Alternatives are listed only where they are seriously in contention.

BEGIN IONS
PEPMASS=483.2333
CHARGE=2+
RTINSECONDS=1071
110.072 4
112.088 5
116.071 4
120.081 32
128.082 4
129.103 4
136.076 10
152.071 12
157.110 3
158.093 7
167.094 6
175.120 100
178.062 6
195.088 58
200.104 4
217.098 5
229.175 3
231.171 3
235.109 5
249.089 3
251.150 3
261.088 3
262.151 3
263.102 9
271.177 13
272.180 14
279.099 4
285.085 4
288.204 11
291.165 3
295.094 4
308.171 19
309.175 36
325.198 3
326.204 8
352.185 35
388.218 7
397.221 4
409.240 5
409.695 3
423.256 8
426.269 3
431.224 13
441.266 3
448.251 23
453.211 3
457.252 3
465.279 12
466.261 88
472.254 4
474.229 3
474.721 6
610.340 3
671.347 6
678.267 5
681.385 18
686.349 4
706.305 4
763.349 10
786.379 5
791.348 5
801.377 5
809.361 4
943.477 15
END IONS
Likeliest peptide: FDAQGHLR and a sodium ion in place of a proton (+21.982 Da), position not fixed by the fragments [good, 90%]
Protein: Phosphoenolpyruvate carboxykinase, cytosolic [GTP] (PCK1, P35558) | Protein positions: 317-324
Fragment assignments: y1 at 175.120 | y2 at 288.204 | y5 at 610.340 | y6 at 681.385 | y7²⁺ at 409.695 | b2 at 285.085 | b6 at 678.267 | b7 at 791.348 | y1-H2O at 157.110 | y1-NH3 at 158.093 | y2-NH3 at 271.177 | y7-NH3 at 801.377 | a7 at 763.349 | parent-H2O²⁺ at 474.229 | parent-NH3²⁺ at 474.721 | internal-GHL at 308.171 | immonium H at 110.072 | immonium R-NH3 at 112.088 | immonium F at 120.081

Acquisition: This sample is of Homo sapiens origin. Protease for the digest: trypsin. Instrument: Q Exactive (fragmentation by HCD).